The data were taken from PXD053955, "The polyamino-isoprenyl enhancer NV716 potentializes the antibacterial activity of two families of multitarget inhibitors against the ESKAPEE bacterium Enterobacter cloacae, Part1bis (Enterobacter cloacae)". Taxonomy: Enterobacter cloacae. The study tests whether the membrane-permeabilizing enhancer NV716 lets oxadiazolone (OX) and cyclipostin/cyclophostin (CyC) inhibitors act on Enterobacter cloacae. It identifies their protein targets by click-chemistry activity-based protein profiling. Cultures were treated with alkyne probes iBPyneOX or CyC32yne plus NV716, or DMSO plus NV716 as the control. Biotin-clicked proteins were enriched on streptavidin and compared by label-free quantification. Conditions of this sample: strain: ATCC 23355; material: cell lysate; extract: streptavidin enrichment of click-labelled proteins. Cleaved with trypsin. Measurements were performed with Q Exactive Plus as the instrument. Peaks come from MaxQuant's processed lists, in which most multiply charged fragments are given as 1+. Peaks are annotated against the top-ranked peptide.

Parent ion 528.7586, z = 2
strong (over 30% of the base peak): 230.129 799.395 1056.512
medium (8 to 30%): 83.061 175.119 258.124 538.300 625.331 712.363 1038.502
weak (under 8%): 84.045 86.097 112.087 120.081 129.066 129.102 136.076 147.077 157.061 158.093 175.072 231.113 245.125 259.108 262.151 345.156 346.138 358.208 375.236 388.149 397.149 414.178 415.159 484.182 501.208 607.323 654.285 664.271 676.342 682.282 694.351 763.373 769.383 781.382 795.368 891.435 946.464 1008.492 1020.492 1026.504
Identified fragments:
m/z 84.045: imm E-H2O
m/z 86.097: imm L/I
m/z 112.087: imm R-NH3
m/z 120.081: imm F
m/z 136.076: imm Y
m/z 158.093: y1-NH3
m/z 175.119: y1
m/z 258.124: b2-H2O
m/z 259.108: b2-NH3
m/z 358.208: y3-NH3
m/z 375.236: y3
m/z 388.149: b3-NH3
m/z 501.208: b4-H2O
m/z 538.300: y4
m/z 654.285: a5
m/z 664.271: b5-H2O
m/z 682.282: b5
m/z 763.373: y6-H2O
m/z 781.382: y6
m/z 1056.512: precursor
Best match: QFENYSLR
Reliability: 65%
Close rivals: QFENSYLR (confidence 10%); none of these (confidence 25%)
The order of two neighbouring residues is in doubt.
Precursor neutral mass: 1055.503 Da